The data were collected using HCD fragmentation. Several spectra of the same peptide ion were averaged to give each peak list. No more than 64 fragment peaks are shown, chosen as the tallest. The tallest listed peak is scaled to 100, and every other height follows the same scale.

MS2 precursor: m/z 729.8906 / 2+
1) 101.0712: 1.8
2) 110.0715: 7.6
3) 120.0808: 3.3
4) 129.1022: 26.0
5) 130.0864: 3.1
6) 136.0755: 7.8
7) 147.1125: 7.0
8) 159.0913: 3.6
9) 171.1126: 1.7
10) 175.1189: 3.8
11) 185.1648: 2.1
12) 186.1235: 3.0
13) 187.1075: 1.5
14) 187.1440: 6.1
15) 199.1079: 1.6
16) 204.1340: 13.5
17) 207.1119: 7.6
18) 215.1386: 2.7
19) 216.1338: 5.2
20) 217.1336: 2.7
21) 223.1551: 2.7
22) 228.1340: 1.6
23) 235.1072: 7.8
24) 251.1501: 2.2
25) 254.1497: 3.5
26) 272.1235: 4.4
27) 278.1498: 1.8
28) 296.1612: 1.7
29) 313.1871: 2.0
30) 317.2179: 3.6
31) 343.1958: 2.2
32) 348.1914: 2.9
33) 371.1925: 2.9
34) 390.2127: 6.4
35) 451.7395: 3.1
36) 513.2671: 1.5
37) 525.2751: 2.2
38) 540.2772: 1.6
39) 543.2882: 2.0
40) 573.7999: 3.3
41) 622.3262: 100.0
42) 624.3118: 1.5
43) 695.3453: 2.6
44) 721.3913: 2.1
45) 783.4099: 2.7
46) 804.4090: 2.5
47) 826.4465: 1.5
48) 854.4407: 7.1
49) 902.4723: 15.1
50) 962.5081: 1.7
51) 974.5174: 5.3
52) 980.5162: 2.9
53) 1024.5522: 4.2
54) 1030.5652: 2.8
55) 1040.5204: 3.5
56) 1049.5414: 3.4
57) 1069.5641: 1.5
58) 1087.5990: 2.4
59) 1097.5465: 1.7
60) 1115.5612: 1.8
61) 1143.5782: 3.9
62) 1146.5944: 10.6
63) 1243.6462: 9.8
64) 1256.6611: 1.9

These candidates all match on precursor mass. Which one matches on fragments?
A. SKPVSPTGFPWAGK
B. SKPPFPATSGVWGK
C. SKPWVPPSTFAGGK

Option: B; peptide: SKPPFPATSGVWGK. Matched b and y fragment ions: 8 for A, 15 for B and 9 for C.

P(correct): 99%
Labelled peaks: 120.0808 is F immonium; 129.1022 is y1-H2O; 130.0864 is y1-NH3; 147.1125 is y1; 159.0913 is W immonium; 186.1235 is y2-H2O; 187.1075 is y2-NH3; 199.1079 is b2-NH3; 204.1340 is y2; 216.1338 is b2; 296.1612 is b3-NH3; 313.1871 is b3; 390.2127 is y3; 451.7395 is y9²⁺; 513.2671 is internal PATSGV; 525.2751 is y10²⁺; 540.2772 is b5-NH3; 573.7999 is y11²⁺; 622.3262 is y12²⁺; 826.4465 is b8; 902.4723 is y9; 1049.5414 is y10; 1069.5641 is b11; 1146.5944 is y11; 1243.6462 is y12